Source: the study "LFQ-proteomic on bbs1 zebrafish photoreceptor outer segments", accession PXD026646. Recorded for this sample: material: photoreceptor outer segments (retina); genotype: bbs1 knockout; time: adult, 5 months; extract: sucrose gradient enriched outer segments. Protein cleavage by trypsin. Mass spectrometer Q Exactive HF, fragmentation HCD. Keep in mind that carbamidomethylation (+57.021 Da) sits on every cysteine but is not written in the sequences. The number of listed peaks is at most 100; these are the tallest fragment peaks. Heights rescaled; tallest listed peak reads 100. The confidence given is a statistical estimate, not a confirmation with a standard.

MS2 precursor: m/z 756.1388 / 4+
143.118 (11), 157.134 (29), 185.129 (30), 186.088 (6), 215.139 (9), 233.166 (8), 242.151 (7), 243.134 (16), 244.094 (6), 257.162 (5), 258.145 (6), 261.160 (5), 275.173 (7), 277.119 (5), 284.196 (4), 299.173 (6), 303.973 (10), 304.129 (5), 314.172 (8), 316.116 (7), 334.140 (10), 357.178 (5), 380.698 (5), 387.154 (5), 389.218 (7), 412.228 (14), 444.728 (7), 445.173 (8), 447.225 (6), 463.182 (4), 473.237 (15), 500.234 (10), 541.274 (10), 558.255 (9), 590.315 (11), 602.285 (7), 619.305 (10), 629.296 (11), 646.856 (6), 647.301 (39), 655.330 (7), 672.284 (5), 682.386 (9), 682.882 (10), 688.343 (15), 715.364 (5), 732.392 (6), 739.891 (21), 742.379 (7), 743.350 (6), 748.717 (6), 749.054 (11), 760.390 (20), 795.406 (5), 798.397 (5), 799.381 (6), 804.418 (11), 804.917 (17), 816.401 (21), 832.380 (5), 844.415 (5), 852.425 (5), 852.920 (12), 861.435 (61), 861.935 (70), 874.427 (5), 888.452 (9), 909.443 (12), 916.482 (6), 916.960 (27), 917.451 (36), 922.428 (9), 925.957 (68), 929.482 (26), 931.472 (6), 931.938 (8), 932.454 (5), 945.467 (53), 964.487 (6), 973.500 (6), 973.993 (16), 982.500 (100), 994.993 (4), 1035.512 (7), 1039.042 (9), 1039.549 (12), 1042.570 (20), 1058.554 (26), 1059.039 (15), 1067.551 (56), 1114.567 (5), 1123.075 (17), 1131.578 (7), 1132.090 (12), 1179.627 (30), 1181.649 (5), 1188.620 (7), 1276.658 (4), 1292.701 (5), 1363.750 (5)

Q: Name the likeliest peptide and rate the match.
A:
#1 LAEGEFIQGILENEDAIHLIQFEHQK - secure, 99%

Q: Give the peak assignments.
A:
157.134  a2
185.129  b2
186.088  internal QG
215.139  internal LE-CO
233.166  internal FI-CO
242.151  internal IQ
243.134  internal LE
244.094  internal EN
257.162  y2-H2O
258.145  y2-NH3
261.160  internal FI
275.173  y2
277.119  internal EF
284.196  internal GIL
299.173  internal IQG
314.172  b3
316.116  internal EGE
334.140  internal GEF
357.178  internal LEN
387.154  internal AEGE
389.218  internal FIQ
412.228  y3
447.225  internal GEFI
463.182  internal EGEF
500.234  b5
541.274  y4
590.315  y9²⁺
619.305  a6
629.296  b6-H2O
646.856  y10²⁺
647.301  b6
655.330  y16³⁺
682.386  y11²⁺
682.882  y11²⁺ 13C
688.343  y5
732.392  a7
739.891  y12²⁺
742.379  b7-H2O
760.390  b7
795.406  y13-H2O²⁺
798.397  y6-H2O
799.381  y6-NH3
804.418  y13²⁺
804.917  y13²⁺ 13C
816.401  y6
852.425  y14-H2O²⁺
852.920  y14-NH3²⁺
861.435  y14²⁺
861.935  y14²⁺ 13C
888.452  b8
916.960  y15-H2O²⁺
917.451  y15-NH3²⁺
925.957  y15²⁺
929.482  y7
945.467  b9
973.500  y16-H2O²⁺
973.993  y16-NH3²⁺
982.500  y16²⁺
1039.042  y17²⁺
1039.549  y17²⁺ 13C
1042.570  y8
1058.554  b10
1059.039  y18-NH3²⁺
1067.551  y18²⁺
1123.075  y19-NH3²⁺
1131.578  y19²⁺
1179.627  y9
1292.701  y10
1363.750  y11

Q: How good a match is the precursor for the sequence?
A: The calculated m/z equals 756.1384; accordingly, the error equals +0.6 ppm.

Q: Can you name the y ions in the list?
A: y2, y3, y4, y5, y6, y7, y8, y9, y10, y11, y12, y13, y14, y15, y16, y17, y18 and y19.

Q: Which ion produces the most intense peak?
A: m/z 982.500 = y16²⁺; the last 16 residues (LENEDAIHLIQFEHQK), charge 2+.

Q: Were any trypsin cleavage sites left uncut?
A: Zero.